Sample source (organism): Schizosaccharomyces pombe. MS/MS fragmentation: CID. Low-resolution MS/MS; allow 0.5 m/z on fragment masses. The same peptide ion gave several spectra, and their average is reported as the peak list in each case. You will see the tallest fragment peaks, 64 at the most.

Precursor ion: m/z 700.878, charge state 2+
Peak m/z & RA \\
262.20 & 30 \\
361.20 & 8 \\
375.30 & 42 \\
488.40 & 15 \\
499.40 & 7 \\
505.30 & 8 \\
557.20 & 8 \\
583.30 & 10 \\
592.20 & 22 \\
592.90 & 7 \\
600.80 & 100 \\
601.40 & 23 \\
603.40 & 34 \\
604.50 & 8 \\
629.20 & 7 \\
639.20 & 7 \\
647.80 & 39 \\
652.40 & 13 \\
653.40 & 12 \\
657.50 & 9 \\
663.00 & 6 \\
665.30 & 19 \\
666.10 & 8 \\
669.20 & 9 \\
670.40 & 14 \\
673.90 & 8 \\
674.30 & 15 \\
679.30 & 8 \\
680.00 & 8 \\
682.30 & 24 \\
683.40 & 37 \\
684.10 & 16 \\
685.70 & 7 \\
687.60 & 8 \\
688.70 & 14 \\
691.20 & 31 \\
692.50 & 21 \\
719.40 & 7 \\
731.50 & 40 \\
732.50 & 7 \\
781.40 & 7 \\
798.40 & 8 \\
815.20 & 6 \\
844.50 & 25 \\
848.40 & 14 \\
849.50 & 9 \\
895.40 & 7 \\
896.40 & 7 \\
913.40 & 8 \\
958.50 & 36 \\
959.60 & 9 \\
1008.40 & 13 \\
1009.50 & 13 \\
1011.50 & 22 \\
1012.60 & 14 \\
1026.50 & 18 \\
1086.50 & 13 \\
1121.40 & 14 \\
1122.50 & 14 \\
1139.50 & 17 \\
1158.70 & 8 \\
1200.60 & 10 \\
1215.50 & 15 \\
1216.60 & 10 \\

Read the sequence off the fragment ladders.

Neutral mass 1399.741 Da (precursor m/z 700.878, 2+).

y ions: C-terminus first, starting mass water plus a proton (19.018):
y2 262.20: +243.18 = perhaps D + K/Q, or E + N, or G + W, or R + S (order unknown)
y3 375.30: +113.10 = L/I
y4 488.40: +113.10 = L/I
y5 603.40: +115.00 = D
y6 731.50: +128.10 = K/Q
y7 844.50: +113.00 = L/I
y8 958.50: +114.00 = N
y9 1086.50: +128.00 = K/Q
y10 1200.60: +114.10 = N
From the last y ion to the whole peptide (MH+): 200.15 = perhaps A + E, or C + P, or L/I + S, or T + V (order unknown)

b series | from N-terminus | start H+ (1.007):
b? 557.20: +556.19 = residues left unassigned
b? 670.40: +113.20 = L/I
b? 798.40: +128.00 = K/Q
b? 913.40: +115.00 = D
b? 1026.50: +113.10 = L/I
b? 1139.50: +113.00 = L/I
Delta mass, final b ion to full peptide (MH+ minus water): 243.24 = perhaps D + K/Q, or E + N, or G + W, or R + S (order unknown)

So far the sequence reads [200.15 Da]N(K/Q)NL(K/Q)DLL[243.18 Da], with masses in place of the unread parts. L = Leu or Ile.

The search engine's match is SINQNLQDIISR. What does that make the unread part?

200.15: SI, 200.116 by calculation
243.18: SR, 243.133 by calculation
The whole peptide comes to 1399.742 Da, against 1399.741 measured.

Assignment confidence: confident
Matched peaks: 262.20: y2; 375.30: y3; 488.40: y4; 557.20: b5; 600.80: y10++; 603.40: y5; 604.50: y5 M+1; 652.40: b6-H2O; 657.50: y11++; 670.40: b6; 731.50: y6; 732.50: y6 M+1; 781.40: b7-NH3; 798.40: b7; 844.50: y7; 895.40: b8-H2O; 896.40: b8-NH3; 913.40: b8; 958.50: y8; 959.60: y8 M+1; 1009.50: b9-NH3; 1026.50: b9; 1086.50: y9; 1139.50: b10; 1200.60: y10